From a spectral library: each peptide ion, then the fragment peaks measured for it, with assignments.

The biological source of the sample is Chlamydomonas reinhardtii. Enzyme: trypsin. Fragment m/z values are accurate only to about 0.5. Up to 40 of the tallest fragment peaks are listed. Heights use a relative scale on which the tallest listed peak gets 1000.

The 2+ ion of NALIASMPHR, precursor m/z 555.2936
```
(271.16,70) [a3]
(299.15,544) [b3]
(409.23,427) [y3]
(410.24,90) [y3 M+1]
(412.25,268) [b4]
(421.72,83)
(455.22,77)
(456.15,85)
(462.93,400) [y8²⁺]
(466.23,69) [b5-NH3]
(470.41,103)
(483.36,153) [b5]
(498.55,82) [y9²⁺]
(519.01,82)
(527.36,122)
(537.60,89)
(538.32,78)
(540.29,140) [y4]
(541.26,93)
(542.78,79)
(546.09,321) [p-H2O²⁺]
(546.93,383)
(548.34,86)
(549.10,177)
(568.50,97)
(598.08,74)
(627.38,476) [y5]
(628.36,87) [y5 M+1]
(641.40,362)
(683.39,130) [b7-H2O]
(698.37,1000) [y6]
(699.32,305) [y6 M+1]
(745.23,173)
(745.98,123)
(767.22,118)
(767.91,172)
(811.52,653) [y7]
(812.52,277) [y7 M+1]
(924.55,80) [y8]
(936.66,75)
```
Chance of being right: 0.99

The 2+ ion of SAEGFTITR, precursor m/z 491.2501
```
(159.06,111) [b2]
(276.13,172) [y2]
(288.17,145) [b3]
(352.86,97)
(386.35,78)
(389.30,116) [y3]
(398.30,83)
(403.39,125)
(412.40,263) [y7²⁺]
(429.35,92)
(434.95,526)
(446.30,96)
(455.11,174)
(456.10,198)
(457.33,109)
(458.34,181)
(462.41,178)
(471.41,85)
(472.32,77)
(473.15,873)
(474.20,216)
(478.82,133)
(482.43,1000) [p-H2O²⁺]
(483.48,95)
(497.91,92)
(525.34,285)
(526.36,90)
(529.35,135)
(530.29,88)
(584.40,109)
(595.38,155)
(596.59,91)
(621.59,79)
(637.40,141) [y5]
(694.41,398) [y6]
(695.41,152) [y6 M+1]
(766.49,89)
(771.51,80)
(823.49,283) [y7]
(824.47,129) [y7 M+1]
```
Chance of being right: 0.99

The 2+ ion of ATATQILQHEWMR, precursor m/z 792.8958
```
(492.28,178) [y3]
(568.31,125) [b6-H2O]
(621.30,269) [y4]
(638.04,201)
(671.47,136) [y10²⁺ or a7]
(681.50,71) [b7-H2O]
(685.18,153)
(699.41,78) [b7]
(703.96,95)
(707.01,248) [y11²⁺]
(751.12,86)
(758.33,415) [y5]
(759.31,120) [y5 M+1]
(760.99,79)
(762.61,106)
(766.42,92)
(769.25,351)
(770.23,101)
(775.30,167)
(783.11,70)
(784.07,327) [p-H2O²⁺]
(813.29,71)
(822.08,286)
(829.97,82)
(839.01,222)
(844.70,1000)
(845.54,94)
(869.57,84)
(876.54,130)
(886.41,341) [y6]
(887.36,178) [y6 M+1]
(964.62,91) [b9]
(999.54,562) [y7]
(1000.56,207) [y7 M+1]
(1093.65,103) [b10]
(1094.66,80) [b10 M+1]
(1112.64,225) [y8]
(1113.63,96) [y8 M+1]
(1240.83,72) [y9]
(1313.97,79)
```
Chance of being right: 0.99

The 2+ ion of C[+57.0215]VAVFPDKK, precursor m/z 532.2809
```
(232.13,158) [a2]
(260.11,88) [b2]
(275.23,149) [y2]
(331.21,142) [b3]
(358.42,277)
(389.17,91)
(396.75,202)
(416.14,297)
(430.21,94) [b4]
(441.43,207)
(470.10,169)
(470.83,76)
(481.97,154)
(486.27,74)
(487.33,206) [y4]
(488.28,70) [y4 M+1]
(496.96,72)
(510.51,1000)
(511.44,242)
(515.02,122)
(518.01,121)
(520.40,263)
(521.65,78)
(523.58,353) [p-H2O²⁺]
(524.45,294)
(557.26,251)
(558.28,147)
(577.30,96) [b5]
(594.59,388)
(595.45,103)
(623.03,222)
(634.42,176) [y5]
(635.45,86) [y5 M+1]
(706.07,152)
(715.41,125)
(733.52,98) [y6]
(789.42,118) [b7]
(804.51,319) [y7]
(805.51,196) [y7 M+1]
(881.57,76)
```
Chance of being right: 0.99